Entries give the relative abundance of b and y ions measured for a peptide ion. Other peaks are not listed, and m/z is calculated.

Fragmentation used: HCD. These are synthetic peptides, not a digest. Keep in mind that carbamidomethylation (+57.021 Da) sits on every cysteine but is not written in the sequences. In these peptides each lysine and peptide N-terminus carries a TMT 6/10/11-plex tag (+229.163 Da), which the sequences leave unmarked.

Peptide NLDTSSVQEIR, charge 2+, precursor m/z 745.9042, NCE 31
• 175.1190(53) [y1]
• 288.2030(100) [y2]
• 344.2131(38) [b1]
• 417.2456(6) [y3]
• 457.2972(20) [b2]
• 545.3042(10) [y4]
• 572.3242(95) [b3]
• 644.3726(5) [y5]
• 673.3718(13) [b4]
• 731.4046(18) [y6]
• 760.4039(11) [b5]
• 818.4366(10) [y7]
• 847.4359(13) [b6]
• 919.4843(76) [y8]
• 946.5043(25) [b7]
• 1034.5112(17) [y9]
• 1074.5629(13) [b8]
• 1147.5953(12) [y10]
• 1203.6055(37) [b9]

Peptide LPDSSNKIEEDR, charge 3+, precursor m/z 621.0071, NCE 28
• 175.1190(79) [y1]
• 290.1459(41) [y2]
• 343.2543(76) [b1]
• 419.1885(16) [y3]
• 440.3070(1) [b2]
• 509.7902(3) [y6 2+]
• 548.2311(7) [y4]
• 555.3340(42) [b3]
• 566.8116(3) [y7 2+]
• 600.8531(21) [b7 2+]
• 610.3276(4) [y8 2+]
• 642.3660(5) [b4]
• 653.8436(77) [y9 2+]
• 657.3951(9) [b8 2+]
• 661.3151(7) [y5]
• 711.3571(6) [y10 2+]
• 721.9164(16) [b9 2+]
• 729.3980(4) [b5]
• 759.8835(100) [y11 2+]
• 786.4377(16) [b10 2+]
• 843.4410(11) [b6]
• 843.9512(35) [b11 2+]
• 1306.6801(2) [y9]
• 1421.7069(1) [y10]
• 1518.7598(3) [y11]

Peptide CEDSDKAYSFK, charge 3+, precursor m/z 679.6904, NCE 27
• 376.2757(8) [y1]
• 390.2009(4) [b1]
• 519.2435(4) [b2]
• 523.3442(5) [y2]
• 597.2972(12) [b6 2+]
• 601.3709(100) [y6 2+]
• 610.3762(10) [y3]
• 632.8158(15) [b7 2+]
• 634.2704(28) [b3]
• 658.8843(2) [y7 2+]
• 702.4004(59) [y8 2+]
• 714.3475(14) [b8 2+]
• 757.8635(6) [b9 2+]
• 759.9139(11) [y9 2+]
• 773.4395(6) [y4]
• 824.4351(6) [y10 2+]
• 831.3977(3) [b10 2+]
• 836.3293(25) [b5]
• 844.4766(3) [y5]

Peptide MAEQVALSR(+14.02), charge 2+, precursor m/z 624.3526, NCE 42
• 189.1346(100) [y1]
• 276.1666(11) [y2]
• 361.2107(44) [b1]
• 389.2507(6) [y3]
• 432.2478(27) [b2]
• 460.2878(10) [y4]
• 559.3562(7) [y5]
• 561.2904(43) [b3]
• 687.4148(13) [y6]
• 689.3490(75) [b4]
• 788.4174(31) [b5]
• 816.4574(8) [y7]
• 859.4545(30) [b6]
• 887.4945(17) [y8]
• 972.5386(4) [b7]
• 1059.5706(2) [b8]

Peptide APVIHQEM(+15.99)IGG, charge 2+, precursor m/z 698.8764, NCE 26
• 246.1448(2) [y3]
• 301.2073(8) [b1]
• 374.2394(5) [b5 2+]
• 393.1802(4) [y4]
• 438.2687(12) [b6 2+]
• 497.3285(6) [b3]
• 502.7899(36) [b7 2+]
• 522.2228(2) [y5]
• 576.3077(100) [b8 2+]
• 610.4125(18) [b4]
• 632.8497(71) [b9 2+]
• 650.2814(4) [y6]
• 661.3604(26) [b10 2+]
• 747.4715(20) [b5]
• 787.3403(7) [y7]
• 875.5300(9) [b6]
• 900.4244(2) [y8]
• 1004.5726(6) [b7]
• 1096.5455(4) [y10]

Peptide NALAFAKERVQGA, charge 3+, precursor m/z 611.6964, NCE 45
• 147.0764(13) [y2]
• 275.1350(2) [y3]
• 344.2131(70) [b1]
• 415.2502(100) [b2]
• 508.8062(3) [y7 2+]
• 528.3343(76) [b3]
• 530.3045(27) [y5]
• 544.3247(6) [y8 2+]
• 587.8711(16) [b7 2+]
• 599.3714(79) [b4]
• 617.8589(8) [y9 2+]
• 652.3923(20) [b8 2+]
• 653.3774(13) [y10 2+]
• 659.3471(10) [y6]
• 709.9195(12) [y11 2+]
• 745.4380(9) [y12 2+]
• 746.4398(22) [b5]
• 779.9771(4) [b10 2+]
• 817.4769(16) [b6]
• 1016.6050(7) [y7]
• 1087.6421(10) [y8]
• 1234.7106(13) [y9]
• 1305.7477(14) [y10]
• 1418.8317(5) [y11]

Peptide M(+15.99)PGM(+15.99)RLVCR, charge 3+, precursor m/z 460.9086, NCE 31
• 175.1190(79) [y1]
• 274.1547(9) [y4 2+]
• 335.1496(41) [y2]
• 352.2052(38) [y5 2+]
• 377.2056(76) [b1]
• 417.7118(15) [b5 2+]
• 434.2180(100) [y3]
• 454.2337(11) [y7 2+]
• 474.2584(8) [b2]
• 502.7600(62) [y8 2+]
• 523.7880(36) [b7 2+]
• 531.2798(33) [b3]
• 547.3021(98) [y4]
• 603.8033(21) [b8 2+]
• 678.3152(6) [b4]

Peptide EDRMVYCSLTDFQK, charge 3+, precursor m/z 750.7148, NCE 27
• 376.2757(33) [y1]
• 504.3343(33) [y2]
• 635.7915(17) [b8 2+]
• 651.4027(67) [y3]
• 692.3336(33) [b9 2+]
• 742.8574(33) [b10 2+]
• 745.3815(50) [y10 2+]
• 766.4297(33) [y4]
• 800.3708(100) [b11 2+]
• 867.4774(33) [y5]

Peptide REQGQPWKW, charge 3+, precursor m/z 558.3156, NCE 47
• 193.6393(14) [b1 2+]
• 205.0972(5) [y1]
• 258.1606(8) [b2 2+]
• 322.1899(11) [b3 2+]
• 350.7006(16) [b4 2+]
• 386.2713(41) [b1]
• 414.7299(46) [b5 2+]
• 463.2563(20) [b6 2+]
• 515.3139(45) [b2]
• 515.7872(3) [y6 2+]
• 562.3550(100) [y2]
• 644.3378(9) [y8 2+]
• 700.3940(62) [b4]
• 748.4344(38) [y3]
• 828.4525(48) [b5]
• 845.4871(28) [y4]
• 925.5053(6) [b6]
• 1111.5846(13) [b7]

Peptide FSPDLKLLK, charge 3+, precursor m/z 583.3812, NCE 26
• 376.2757(4) [y1]
• 377.2386(4) [b1]
• 464.2707(4) [b2]
• 480.3545(2) [y4 2+]
• 489.3598(3) [y2]
• 536.8965(100) [y5 2+]
• 573.8498(7) [b6 2+]
• 602.4438(3) [y3]
• 630.3918(5) [b7 2+]
• 642.9364(9) [y7 2+]
• 676.3503(41) [b4]
• 686.4524(11) [y8 2+]
• 686.9338(10) [b8 2+]
• 789.4344(2) [b5]

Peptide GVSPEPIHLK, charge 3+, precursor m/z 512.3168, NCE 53
• 287.1917(38) [b1]
• 313.7130(6) [y3 2+]
• 376.2757(55) [y1]
• 386.2601(57) [b2]
• 473.2921(100) [b3]
• 489.3598(44) [y2]
• 570.3448(3) [b4]
• 626.4187(9) [y3]
• 699.3875(32) [b5]
• 739.5027(1) [y4]
• 796.4402(2) [b6]

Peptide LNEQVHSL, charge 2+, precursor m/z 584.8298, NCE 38
• 110.0706(100) [H immonium]
• 132.1019(3) [y1]
• 219.1339(5) [y2]
• 343.2543(10) [b1]
• 356.1928(20) [y3]
• 457.2972(10) [b2]
• 475.7665(10) [b6 2+]
• 519.2825(10) [b7 2+]
• 586.3398(27) [b3]
• 714.3984(90) [b4]
• 813.4668(59) [b5]
• 950.5257(1) [b6]

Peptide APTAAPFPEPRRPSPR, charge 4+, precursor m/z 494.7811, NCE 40
• 175.1190(13) [y1]
• 272.1717(6) [y2]
• 289.1754(12) [y7 3+]
• 301.2073(65) [b1]
• 306.6824(2) [y5 2+]
• 359.2037(2) [y3]
• 364.5405(10) [y9 3+]
• 398.2601(4) [b2]
• 413.5633(3) [y10 3+]
• 433.2594(34) [y7 2+]
• 445.9142(11) [y11 3+]
• 456.2565(16) [y4]
• 469.5932(2) [y12 3+]
• 497.7807(2) [y8 2+]
• 499.3078(54) [b3]
• 546.3071(42) [y9 2+]
• 559.3057(1) [y15 3+]
• 570.3448(100) [b4]
• 612.3576(5) [y5]
• 619.8412(14) [y10 2+]
• 641.3820(46) [b5]
• 668.3677(31) [y11 2+]
• 682.8798(1) [b11 2+]
• 703.8862(3) [y12 2+]
• 739.4048(2) [y13 2+]
• 789.9286(2) [y14 2+]
• 838.4550(3) [y15 2+]
• 865.5115(1) [y7]

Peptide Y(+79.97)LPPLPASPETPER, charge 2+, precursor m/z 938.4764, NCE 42
• 175.1190(23) [y1]
• 401.2143(12) [y3]
• 473.1999(100) [b1]
• 492.2433(2) [y9 2+]
• 502.2620(19) [y4]
• 586.2839(36) [b2]
• 645.8381(2) [y12 2+]
• 683.3367(6) [b3]
• 728.3574(11) [y6]
• 780.3895(1) [b4]
• 815.3893(7) [y7]
• 886.4265(3) [y8]
• 893.4735(8) [b5]
• 983.4792(24) [y9]
• 1096.5634(3) [y10]
• 1193.6161(12) [y11]
• 1290.6688(29) [y12]
• 1403.7529(3) [y13]